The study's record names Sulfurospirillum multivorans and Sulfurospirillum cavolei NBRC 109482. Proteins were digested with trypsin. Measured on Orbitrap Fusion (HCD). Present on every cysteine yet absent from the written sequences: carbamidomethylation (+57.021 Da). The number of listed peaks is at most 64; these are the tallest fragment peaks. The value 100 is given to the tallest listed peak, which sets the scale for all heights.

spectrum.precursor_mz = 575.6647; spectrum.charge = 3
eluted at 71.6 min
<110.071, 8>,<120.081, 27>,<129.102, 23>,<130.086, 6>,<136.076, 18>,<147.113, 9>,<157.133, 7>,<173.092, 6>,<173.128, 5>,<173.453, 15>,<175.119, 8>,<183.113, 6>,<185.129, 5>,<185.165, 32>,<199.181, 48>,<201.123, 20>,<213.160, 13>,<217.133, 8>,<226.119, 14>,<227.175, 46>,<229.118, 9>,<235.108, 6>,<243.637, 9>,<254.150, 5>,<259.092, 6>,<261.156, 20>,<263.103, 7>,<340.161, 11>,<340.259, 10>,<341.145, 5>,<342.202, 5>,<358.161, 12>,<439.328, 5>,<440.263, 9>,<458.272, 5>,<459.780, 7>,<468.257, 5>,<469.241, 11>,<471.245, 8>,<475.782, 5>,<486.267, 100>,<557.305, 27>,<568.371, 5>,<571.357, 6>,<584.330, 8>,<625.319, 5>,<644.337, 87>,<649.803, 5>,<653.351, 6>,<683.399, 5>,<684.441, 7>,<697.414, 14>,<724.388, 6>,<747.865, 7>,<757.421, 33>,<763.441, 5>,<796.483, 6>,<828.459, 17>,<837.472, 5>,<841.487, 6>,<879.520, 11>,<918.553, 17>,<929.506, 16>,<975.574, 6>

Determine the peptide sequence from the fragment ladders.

Charge 3+ and m/z 575.6647 put the neutral mass of the precursor at 1723.972 Da.

y ladder from the C-terminus, baseline water + proton = 19.018:
y1 147.113: +128.095 = K
y2 261.156: +114.043 = N
y4 486.267: +225.111 = a gap, perhaps P + Q
y5 557.305: +71.038 = A
y6 644.337: +87.032 = S
y7 757.421: +113.084 = L/I
y8 828.459: +71.038 = A
y9 929.506: +101.047 = T
Last y ion to whole peptide (MH+): 795.47 = residues not identified by this step

b series, read from the N-terminus, starting from a proton (1.007):
b2 227.175: +226.168 = maybe L/I + L/I
b3 340.259: +113.084 = L/I
b4 439.328: +99.069 = V
b5 568.371: +129.043 = E
b6 697.414: +129.043 = E
b7 796.483: +99.069 = V

These steps get as far as <gap 226.168>LVEEVTALSA<gap 225.111>NK, leaving the gaps open. Leu and Ile weigh the same, so both are written L.

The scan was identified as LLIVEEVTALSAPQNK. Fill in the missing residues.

226.168: LL, 226.168 by calculation
225.111: PQ, 225.111 by calculation
Peptide mass: 1723.972 Da (calculated).

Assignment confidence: 99%
Peak annotations: 129.10: y1-H2O+ | 130.09: y1-NH3+ | 147.11: y1+ | 157.13: int(AL-CO) | 173.09: int(TA) | 173.13: int(VT-CO) | 183.11: int(VT-H2O) | 185.13: int(AL) | 185.17: int(IV-CO) | 199.18: a2+ | 201.12: int(VT) | 213.16: int(IV) | 226.12: int(PQ) | 227.18: b2+ | 229.12: int(VE) | 243.64: y4++ | 259.09: int(EE) | 261.16: y2+ | 340.16: int(PQN) | 340.26: b3+ | 342.20: int(IVE) | 358.16: int(VEE) | 439.33: b4+ | 468.26: y4-H2O+ | 469.24: y4-NH3+ | 471.25: int(IVEE) | 486.27: y4+ | 557.31: y5+ | 568.37: b5+ | 644.34: y6+ | 697.41: b6+ | 757.42: y7+ | 796.48: b7+ | 828.46: y8+ | 879.52: b8-H2O+ | 929.51: y9+